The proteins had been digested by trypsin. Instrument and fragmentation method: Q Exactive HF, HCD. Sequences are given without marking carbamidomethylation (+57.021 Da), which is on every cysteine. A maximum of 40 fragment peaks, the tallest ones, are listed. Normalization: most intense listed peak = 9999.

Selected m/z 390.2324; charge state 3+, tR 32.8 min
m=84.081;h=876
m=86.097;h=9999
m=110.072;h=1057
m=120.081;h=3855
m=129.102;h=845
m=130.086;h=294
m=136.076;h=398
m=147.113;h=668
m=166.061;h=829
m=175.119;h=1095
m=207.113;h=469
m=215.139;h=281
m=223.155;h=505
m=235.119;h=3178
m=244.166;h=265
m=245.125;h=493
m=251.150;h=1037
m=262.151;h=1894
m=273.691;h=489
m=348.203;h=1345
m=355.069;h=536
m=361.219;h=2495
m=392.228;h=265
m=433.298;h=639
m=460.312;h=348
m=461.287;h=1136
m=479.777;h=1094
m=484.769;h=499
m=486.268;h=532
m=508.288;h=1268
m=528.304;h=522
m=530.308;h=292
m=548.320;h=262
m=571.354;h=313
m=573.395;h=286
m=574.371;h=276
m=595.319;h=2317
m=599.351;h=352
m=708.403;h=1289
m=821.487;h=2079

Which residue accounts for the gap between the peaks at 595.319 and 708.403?
The difference is 113.084, which corresponds to leucine or isoleucine (L/I), residue mass 113.084.

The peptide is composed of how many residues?
10 residues.

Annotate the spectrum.
* 175.119 = y1
* 262.151 = y2
* 361.219 = y3
* 508.288 = y4
* 595.319 = y5
* 708.403 = y6
* 821.487 = y7
* 479.777 = y8^2
* 528.304 = y9^2
* 348.203 = b3
* 461.287 = b4
* 574.371 = b5
* 245.125 = y2-NH3
* 223.155 = internal HL-CO
* 235.119 = internal PH
* 251.150 = internal HL
* 548.320 = internal PHLIS
* 86.097 = imm. L/I
* 110.072 = imm. H
* 120.081 = imm. F

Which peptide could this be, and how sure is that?
IPHLISFVSR
Confidence: 99%

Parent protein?
Oxaloacetate tautomerase FAHD1, mitochondrial (pdam_00015020, A0A3M6TRQ0, Pocillopora damicornis), residues 170 to 179 (shared; other genes: 1).

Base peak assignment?
The ion imm. L/I gives the peak at m/z 86.097; it corresponds to the immonium ion of leucine or isoleucine.

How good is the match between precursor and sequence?
From the calculated m/z, 390.2328, an error of -0.9 ppm follows.

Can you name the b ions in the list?
b3, b4 and b5.